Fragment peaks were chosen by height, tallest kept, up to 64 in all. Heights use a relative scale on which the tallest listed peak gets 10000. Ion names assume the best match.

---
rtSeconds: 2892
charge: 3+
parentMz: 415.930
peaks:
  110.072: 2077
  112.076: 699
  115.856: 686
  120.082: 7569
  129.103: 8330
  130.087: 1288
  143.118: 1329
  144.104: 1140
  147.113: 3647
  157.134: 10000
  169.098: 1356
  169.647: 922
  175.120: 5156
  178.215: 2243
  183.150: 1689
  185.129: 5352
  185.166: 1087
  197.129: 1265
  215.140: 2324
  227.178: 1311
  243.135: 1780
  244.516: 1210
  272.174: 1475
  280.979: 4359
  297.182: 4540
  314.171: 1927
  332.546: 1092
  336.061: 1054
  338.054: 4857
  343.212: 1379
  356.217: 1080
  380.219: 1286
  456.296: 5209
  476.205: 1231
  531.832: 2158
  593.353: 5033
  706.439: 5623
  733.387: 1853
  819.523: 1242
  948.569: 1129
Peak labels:
  157.134 a2
  706.439 y6
  185.129 b2
  456.296 y4
  175.120 y1
  593.353 y5
  297.182 y5^2+
  215.140 int LE-28
  110.072 imm. H
  314.171 b3
  243.135 int LE
  272.174 y2
  343.212 y3
  169.098 int AP
  227.178 int LI
  819.523 y7
  356.217 int LEL
Sequence: ALELILHLAPR, firm
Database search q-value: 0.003
Neutral mass: 1244.768 Da
Peptide ends: one end was not made by the enzyme
Residues the ladder does not order: A1-L2

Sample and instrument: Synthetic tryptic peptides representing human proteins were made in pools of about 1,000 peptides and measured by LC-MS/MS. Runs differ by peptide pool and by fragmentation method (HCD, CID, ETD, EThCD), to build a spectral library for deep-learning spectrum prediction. Recorded for this sample: run type: standard; material: synthetic tryptic peptide pool. Tandem mass spectra were obtained on Orbitrap Fusion ETD by means of HCD fragmentation. Source: synthetic peptides.